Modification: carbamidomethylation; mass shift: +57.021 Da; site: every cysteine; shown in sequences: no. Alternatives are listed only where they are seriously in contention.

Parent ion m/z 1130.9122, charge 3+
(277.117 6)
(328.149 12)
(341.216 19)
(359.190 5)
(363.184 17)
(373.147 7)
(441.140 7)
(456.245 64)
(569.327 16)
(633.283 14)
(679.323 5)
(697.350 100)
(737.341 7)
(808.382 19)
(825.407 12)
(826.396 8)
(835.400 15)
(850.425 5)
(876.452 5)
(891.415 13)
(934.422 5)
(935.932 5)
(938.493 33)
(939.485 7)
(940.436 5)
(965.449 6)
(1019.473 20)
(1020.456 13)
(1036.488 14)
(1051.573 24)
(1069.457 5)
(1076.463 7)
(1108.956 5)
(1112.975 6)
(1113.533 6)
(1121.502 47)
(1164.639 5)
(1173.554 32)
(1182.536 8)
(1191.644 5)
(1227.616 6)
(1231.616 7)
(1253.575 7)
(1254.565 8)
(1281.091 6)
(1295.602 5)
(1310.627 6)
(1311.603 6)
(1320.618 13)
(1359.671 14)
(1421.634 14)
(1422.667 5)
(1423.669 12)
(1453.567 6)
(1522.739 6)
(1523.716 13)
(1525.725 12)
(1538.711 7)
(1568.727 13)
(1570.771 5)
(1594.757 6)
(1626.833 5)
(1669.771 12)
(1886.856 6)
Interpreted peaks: 359.19 (y3), 456.25 (y4), 697.35 (y7), 825.41 (y8), 938.49 (y9), 1051.57 (y10), 1164.64 (y11), 1626.83 (y15), 341.22 (b3), 1231.62 (b11), 1359.67 (b12), 1522.74 (b13), 808.38 (y8-NH3)
Candidate sequences:
* VLQPPPEQENVQYAGLDFEAILLQPGSPPDK with an M+1 precursor (very likely)
Theoretical neutral mass: 3388.7191 Da
Matched intensity: 39%
Bond coverage: 12 of 30
From protein: Acylamino-acid-releasing enzyme (APEH, P13798)
Organism: Homo sapiens
Precursor neutral mass: 3389.715 Da (M+1 peak)
Residues whose order the peaks leave open: V1-Q3, P4-V11, A14-L16, D17-A20, P25-S27, P29-K31

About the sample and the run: The biological source of the sample is Homo sapiens. Recorded for this sample: material: colon mucosal biopsy (sigmoid colon); clinical group: healthy; treatment: snap frozen; time: 0 min before stabilization; method: label-free nanoLC-MS/MS, Q Exactive Plus, positive HCD. Enzymatic digestion was performed using trypsin. Acquired with HCD fragmentation.